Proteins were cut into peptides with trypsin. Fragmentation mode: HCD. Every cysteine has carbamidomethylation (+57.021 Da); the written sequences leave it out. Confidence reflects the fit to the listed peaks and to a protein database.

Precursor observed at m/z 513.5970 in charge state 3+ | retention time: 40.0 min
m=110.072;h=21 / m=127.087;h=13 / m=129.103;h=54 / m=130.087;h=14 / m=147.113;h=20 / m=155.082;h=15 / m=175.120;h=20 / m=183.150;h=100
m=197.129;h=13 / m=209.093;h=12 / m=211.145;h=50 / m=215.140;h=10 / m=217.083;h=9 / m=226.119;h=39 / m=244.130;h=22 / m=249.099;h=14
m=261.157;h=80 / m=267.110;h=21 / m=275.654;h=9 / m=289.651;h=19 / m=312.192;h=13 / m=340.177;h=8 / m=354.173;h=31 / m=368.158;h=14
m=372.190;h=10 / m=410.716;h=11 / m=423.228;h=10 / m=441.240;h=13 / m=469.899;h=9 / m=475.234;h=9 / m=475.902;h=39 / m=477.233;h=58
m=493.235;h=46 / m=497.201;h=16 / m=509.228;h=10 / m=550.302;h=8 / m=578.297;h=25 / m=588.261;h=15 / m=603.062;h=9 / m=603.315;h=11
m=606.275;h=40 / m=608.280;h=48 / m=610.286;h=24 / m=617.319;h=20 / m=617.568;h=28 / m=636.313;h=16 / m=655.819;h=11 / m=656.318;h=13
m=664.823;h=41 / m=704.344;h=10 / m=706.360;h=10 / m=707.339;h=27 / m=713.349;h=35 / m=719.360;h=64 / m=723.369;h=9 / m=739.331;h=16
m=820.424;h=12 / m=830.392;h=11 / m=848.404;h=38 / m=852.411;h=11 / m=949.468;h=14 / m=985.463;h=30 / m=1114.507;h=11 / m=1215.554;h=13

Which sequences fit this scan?
1) LPLTEHELESENK [very strong]

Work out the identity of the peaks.
y1 147.113, y2 261.157, y4 477.233, y5 606.275, y6 719.360, y7 848.404, y8 985.463, y8^2 493.235, y9 1114.507, y10 1215.554, y10^2 608.280, y11^2 664.823, y12^2 713.349, y12^3 475.902, b2 211.145, b7 820.424, b7^2 410.716, y1-H2O 129.103, y1-NH3 130.087, y2-NH3 244.130, y3-H2O 372.190, y5-H2O 588.261, y7-H2O 830.392, y11-H2O^2 655.819, y12-H2O^2 704.344, a2 183.150, int(LT-H2O) 197.129, int(LT) 215.140, int(ES) 217.083, int(EH-H2O) 249.099, int(EH) 267.110, int(PLT) 312.192, int(TEH) 368.158, int(PLTE) 441.240, int(TEHE) 497.201, int(PLTEH) 578.297, int(PLTEHE) 707.339, imm H 110.072, y11-H2O^2 13C 656.318